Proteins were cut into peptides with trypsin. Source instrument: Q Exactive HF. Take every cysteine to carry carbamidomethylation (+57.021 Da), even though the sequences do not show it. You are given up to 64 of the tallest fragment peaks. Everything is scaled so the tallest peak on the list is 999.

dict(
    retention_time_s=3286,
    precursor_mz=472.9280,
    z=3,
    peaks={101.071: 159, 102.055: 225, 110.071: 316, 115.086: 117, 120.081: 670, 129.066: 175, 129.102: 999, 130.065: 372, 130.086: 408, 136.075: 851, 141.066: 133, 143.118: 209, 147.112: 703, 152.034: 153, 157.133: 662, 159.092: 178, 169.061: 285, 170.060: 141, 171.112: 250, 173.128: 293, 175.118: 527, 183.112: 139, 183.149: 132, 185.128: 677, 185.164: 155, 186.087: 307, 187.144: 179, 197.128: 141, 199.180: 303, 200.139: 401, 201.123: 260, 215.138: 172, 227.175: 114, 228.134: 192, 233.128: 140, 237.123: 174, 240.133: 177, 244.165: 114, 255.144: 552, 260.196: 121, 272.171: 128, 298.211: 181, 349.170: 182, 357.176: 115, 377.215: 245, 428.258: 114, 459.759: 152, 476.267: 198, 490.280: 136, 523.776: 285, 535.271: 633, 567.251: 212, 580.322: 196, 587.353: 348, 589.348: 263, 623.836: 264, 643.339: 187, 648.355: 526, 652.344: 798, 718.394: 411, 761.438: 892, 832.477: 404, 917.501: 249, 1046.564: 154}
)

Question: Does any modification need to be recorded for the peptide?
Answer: Nope.

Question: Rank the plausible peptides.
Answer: LGSLEGELRDSLK
Estimated confidence: firm, 99%

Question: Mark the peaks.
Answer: 102.055 is immonium E, 129.102 is y(1)-H2O, 130.086 is y(1)-NH3, 143.118 is a(2), 147.112 is y(1), 171.112 is b(2), 240.133 is b(3)-H2O, 260.196 is y(2), 523.776 is y(9)^2, 580.322 is y(10)^2, 623.836 is y(11)^2, 643.339 is y(12)-H2O^2, 652.344 is y(12)^2, 917.501 is y(8)
Apparently also in the isolation window: LALLSVSDK [z=2] - 185.128 is b(2), 298.211 is b(3), 349.170 is y(3), 535.271 is y(5), 648.355 is y(6), 761.438 is y(7), 832.477 is y(8)